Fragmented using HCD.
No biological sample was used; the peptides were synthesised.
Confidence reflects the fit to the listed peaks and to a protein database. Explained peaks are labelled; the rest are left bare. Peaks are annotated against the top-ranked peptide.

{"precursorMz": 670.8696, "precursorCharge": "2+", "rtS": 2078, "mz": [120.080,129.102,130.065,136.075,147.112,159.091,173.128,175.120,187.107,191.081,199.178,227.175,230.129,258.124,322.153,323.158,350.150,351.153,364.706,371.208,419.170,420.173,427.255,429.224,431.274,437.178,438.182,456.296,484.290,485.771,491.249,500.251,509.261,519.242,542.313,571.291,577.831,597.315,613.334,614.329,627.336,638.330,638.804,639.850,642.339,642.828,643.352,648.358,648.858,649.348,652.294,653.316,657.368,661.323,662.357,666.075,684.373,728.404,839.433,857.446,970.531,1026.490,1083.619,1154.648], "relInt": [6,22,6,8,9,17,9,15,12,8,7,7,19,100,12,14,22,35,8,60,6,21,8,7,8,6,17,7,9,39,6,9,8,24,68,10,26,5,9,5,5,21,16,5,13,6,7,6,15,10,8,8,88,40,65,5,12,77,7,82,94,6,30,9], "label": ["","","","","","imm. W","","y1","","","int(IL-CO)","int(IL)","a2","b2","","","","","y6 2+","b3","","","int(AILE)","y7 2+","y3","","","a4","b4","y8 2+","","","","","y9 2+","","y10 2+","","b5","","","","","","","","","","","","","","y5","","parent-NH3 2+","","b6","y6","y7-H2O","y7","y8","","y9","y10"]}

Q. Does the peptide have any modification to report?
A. No.

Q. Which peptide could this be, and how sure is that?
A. WAILEAPEKQR
Confidence: confident, 99%